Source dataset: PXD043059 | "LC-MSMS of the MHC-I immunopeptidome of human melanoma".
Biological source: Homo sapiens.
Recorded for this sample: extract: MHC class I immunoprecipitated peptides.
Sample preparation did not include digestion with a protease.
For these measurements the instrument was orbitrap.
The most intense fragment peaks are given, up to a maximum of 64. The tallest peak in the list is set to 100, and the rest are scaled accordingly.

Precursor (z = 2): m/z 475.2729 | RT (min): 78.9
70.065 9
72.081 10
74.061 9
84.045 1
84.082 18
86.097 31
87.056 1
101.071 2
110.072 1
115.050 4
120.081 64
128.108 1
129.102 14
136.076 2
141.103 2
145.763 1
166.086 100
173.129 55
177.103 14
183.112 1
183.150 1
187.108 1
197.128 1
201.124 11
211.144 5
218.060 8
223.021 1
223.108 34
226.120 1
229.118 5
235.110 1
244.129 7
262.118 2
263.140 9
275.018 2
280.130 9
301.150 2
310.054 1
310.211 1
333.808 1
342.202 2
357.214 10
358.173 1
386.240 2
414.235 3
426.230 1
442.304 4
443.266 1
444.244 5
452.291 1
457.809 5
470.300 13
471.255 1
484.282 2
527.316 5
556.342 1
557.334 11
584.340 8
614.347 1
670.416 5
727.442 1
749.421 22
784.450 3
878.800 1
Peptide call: TVKDLIGGF - 0.95
PTMs: none
Molecular formula: C44H72N10O13
Theoretical neutral mass: 948.5280 Da
Mass error: +3.4 ppm
Share of listed intensity explained: 78%
Cleavages seen: 6 of 8
Protein: Ankyrin repeat and SOCS box protein 7 (ASB7, Q9H672)
Measured neutral mass: 948.531 Da
Stretches of unproven order: T1-V2, K3-D4
Interpreted peaks:
ion	m/z
y1	166.086
y2	223.108
y3	280.130
y7	749.421
b2	201.124
b4	444.244
b5	557.334
b6	670.416
b7	727.442
b8	784.450
y3-18	262.118
b2-18	183.112
a1	74.061
a2	173.129
int. GG-28	87.056
int. GG	115.050
int. DL	229.118
int. KD	244.129
int. DLI	342.202
int. KDL	357.214
int. KDLI	470.300
imm. V	72.081
imm. K-17	84.082
imm. L/I	86.097
imm. F	120.081